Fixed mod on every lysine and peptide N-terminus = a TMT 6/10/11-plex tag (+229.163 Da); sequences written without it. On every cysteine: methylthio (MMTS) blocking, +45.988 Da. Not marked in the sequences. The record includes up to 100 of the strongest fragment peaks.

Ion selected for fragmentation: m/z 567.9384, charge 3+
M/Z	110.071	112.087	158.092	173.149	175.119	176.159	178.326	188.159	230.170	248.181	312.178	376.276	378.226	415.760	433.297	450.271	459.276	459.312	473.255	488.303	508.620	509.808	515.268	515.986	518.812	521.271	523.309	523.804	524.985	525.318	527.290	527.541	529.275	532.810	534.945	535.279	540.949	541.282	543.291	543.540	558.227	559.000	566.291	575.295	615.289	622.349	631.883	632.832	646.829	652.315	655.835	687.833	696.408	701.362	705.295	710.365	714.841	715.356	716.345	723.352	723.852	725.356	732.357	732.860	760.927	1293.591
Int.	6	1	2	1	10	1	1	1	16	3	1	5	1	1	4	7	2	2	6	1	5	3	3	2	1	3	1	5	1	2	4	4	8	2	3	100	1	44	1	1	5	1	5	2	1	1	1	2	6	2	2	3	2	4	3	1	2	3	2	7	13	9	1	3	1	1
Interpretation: AGDKS[+79.9663]FPCHR
Assignment confidence: confident
Modifications: phosphorylation on S5
Elemental formula: C64[13C]8H115N18[15N]2O21PS2
Mass error: -0.0 ppm
Cleavages seen: 6 of 9
Protein: Kelch-like protein 41 (Klhl41, A2AUC9)
Position in protein: 39-48
Organism: Mus musculus
Order taken from the database: A1-D3, P7-C8
Interpreted peaks: 110.071 = H immonium, 112.087 = R-NH3 immonium, 158.092 = y1-NH3, 175.119 = y1, 230.170 = cleaved tag, 312.178 = y2, 415.760 = b4^2, 450.271 = b5-H3PO4^2, 473.255 = b3, 523.804 = b6-H3PO4^2, 535.279 = precursor-H3PO4^3, 558.227 = y4, 566.291 = y7-H3PO4^2, 646.829 = b8-H3PO4^2, 652.315 = y9-H3PO4^2, 705.295 = y5, 715.356 = b9-H3PO4^2

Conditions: Organism: Mus musculus. Recorded for this sample: strain: C57BL/6J; material: quadriceps muscle; extract: TiO2 phosphopeptide enrichment (acetyl-lysine flow-through); sex: female; mixed groups: young, aged, aged + Corylin, pooled reference. The protease here was trypsin. These spectra were measured on Orbitrap Fusion Lumos.